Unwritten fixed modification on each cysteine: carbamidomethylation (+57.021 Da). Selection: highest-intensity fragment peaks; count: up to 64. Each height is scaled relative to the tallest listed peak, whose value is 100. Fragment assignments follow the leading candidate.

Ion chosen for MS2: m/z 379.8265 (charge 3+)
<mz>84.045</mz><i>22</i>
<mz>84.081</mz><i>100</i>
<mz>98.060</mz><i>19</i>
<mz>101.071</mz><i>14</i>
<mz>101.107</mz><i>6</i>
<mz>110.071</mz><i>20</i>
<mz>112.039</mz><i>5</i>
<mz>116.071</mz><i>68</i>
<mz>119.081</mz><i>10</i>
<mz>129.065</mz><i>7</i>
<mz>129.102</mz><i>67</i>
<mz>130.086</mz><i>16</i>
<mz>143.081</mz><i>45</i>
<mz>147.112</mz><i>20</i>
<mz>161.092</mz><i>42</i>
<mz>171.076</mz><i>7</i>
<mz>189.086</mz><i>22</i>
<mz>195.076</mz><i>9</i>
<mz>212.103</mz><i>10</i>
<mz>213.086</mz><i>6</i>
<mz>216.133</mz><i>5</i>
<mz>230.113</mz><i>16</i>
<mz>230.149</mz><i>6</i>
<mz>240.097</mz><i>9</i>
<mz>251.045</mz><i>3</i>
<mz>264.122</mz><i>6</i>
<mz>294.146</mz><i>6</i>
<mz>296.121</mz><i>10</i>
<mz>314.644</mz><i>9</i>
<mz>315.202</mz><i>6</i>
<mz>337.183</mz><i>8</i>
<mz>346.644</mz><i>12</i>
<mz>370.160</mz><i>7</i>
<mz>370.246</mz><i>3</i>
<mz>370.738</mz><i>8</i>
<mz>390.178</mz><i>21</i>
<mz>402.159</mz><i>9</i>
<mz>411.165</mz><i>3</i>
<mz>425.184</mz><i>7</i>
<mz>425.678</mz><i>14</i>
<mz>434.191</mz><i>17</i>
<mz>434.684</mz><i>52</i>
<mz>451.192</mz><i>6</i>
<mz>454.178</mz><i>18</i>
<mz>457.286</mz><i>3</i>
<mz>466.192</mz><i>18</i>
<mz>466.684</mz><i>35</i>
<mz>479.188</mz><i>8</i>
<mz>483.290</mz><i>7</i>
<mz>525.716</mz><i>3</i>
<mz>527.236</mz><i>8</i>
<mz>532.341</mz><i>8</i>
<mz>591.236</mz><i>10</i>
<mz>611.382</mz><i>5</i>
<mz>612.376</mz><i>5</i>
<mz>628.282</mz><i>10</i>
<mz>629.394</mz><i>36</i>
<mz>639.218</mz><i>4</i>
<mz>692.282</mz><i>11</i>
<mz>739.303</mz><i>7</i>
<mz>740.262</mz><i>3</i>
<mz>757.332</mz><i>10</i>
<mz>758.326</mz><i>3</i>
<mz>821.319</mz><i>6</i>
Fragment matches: 84.045 immonium E-H2O, 84.081 immonium K-NH3, 101.071 immonium Q, 101.107 immonium K, 110.071 immonium H, 129.102 y1-H2O+, 130.086 y1-NH3+, 147.112 y1+, 161.092 a2+, 171.076 b2-H2O+, 189.086 b2+, 230.149 y2-CH4SO+, 264.122 y4-CH4SO++, 294.146 y2+, 296.121 y4++, 314.644 y5-CH4SO++, 346.644 y5++, 390.178 y3-CH4SO+, 402.159 y6-H2O++, 411.165 y6++, 454.178 y3+, 466.192 y7-H2O++, 466.684 y7-NH3++, 525.716 y8++, 527.236 y4-CH4SO+, 591.236 y4+, 628.282 y5-CH4SO+, 692.282 y5+, 821.319 y6+
Suggested sequence: STQETHCM[Oxidation]K 0.99
Mods: oxidation on M8
Theoretical neutral mass: 1136.4590 Da
Mass error: -1.2 ppm
From protein: E3 ubiquitin-protein ligase TRIM21 (Trim21, Q62191)

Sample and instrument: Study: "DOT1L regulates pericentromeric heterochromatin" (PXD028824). Origin (species): Mus musculus. The study asks how the histone methyltransferase DOT1L promotes transcription of pericentromeric major satellite repeats in mouse embryonic stem cells and embryos. A co-immunoprecipitation of HA-tagged DOT1L from embryonic stem cells was analysed by mass spectrometry to identify interacting proteins such as the chromatin remodeler SMARCA5. Sample details: material: embryonic stem cells. Digestion enzyme: trypsin. Source instrument: Q Exactive Plus.